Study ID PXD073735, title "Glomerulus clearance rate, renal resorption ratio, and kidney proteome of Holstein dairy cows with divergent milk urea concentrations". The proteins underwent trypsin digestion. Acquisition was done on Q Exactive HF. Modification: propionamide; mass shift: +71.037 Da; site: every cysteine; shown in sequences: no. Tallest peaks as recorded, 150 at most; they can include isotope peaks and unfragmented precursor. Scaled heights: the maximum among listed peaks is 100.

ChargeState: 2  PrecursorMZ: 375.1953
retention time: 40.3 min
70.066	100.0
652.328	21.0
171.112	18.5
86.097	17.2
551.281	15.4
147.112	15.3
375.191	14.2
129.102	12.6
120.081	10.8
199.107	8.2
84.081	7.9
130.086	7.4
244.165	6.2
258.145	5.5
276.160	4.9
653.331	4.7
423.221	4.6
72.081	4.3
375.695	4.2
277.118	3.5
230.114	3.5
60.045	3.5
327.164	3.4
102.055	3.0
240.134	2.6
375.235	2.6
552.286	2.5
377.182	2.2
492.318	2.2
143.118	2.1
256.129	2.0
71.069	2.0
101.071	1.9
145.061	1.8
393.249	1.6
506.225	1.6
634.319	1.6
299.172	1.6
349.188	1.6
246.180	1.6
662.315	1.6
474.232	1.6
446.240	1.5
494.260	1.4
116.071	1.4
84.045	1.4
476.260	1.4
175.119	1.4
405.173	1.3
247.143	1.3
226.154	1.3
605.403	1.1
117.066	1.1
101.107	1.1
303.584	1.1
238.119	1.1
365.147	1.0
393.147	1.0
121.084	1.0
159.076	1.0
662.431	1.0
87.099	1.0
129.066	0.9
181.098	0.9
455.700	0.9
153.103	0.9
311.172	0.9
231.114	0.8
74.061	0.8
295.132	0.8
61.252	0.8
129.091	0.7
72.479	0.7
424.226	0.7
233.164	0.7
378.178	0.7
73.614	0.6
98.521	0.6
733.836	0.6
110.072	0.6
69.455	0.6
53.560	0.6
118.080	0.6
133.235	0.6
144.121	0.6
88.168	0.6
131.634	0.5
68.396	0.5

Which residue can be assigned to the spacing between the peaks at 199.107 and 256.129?
The observed gap, 57.022, agrees with the residue mass of glycine (G), 57.021.

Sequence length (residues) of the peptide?
The peptide is 7 residues long.

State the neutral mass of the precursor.
Taking the proton mass 1.00728 off the m/z and then multiplying by 2 gives 748.376 Da.

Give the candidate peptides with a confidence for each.
1. PTGAFEK [0.99]

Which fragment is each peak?
immonium P 70.066
immonium P M+1 71.069
immonium T 74.061
immonium E-H2O 84.045
immonium K-NH3 84.081
int(GA-CO) 101.071
immonium K 101.107
immonium E 102.055
immonium F 120.081
immonium F M+1 121.084
int(GA) 129.066
y1-H2O 129.102
y1-NH3 130.086
y1 147.112
int(TG) 159.076
a2 171.112
b2-H2O 181.098
b2 199.107
int(TGA) 230.114
int(TGA) M+1 231.114
b3-H2O 238.119
b3 256.129
y2-H2O 258.145
int(FE) 277.118
a4 299.172
b4 327.164
p++ 375.191
p++ M+1 375.695
int(TGAF) 377.182
int(GAFE) 405.173
y3 423.221
y3 M+1 424.226
a5 446.240
b5 474.232
y4 494.260
y5 551.281
y5 M+1 552.286
y6-H2O 634.319
y6 652.328
y6 M+1 653.331

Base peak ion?
The ion observed at m/z 70.066 is immonium P. It represents the immonium ion of proline.

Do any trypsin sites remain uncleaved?
Count: 0.

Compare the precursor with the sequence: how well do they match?
Theoretical m/z 375.1951; mass error +0.7 ppm.

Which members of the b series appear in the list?
b2, b3, b4 and b5.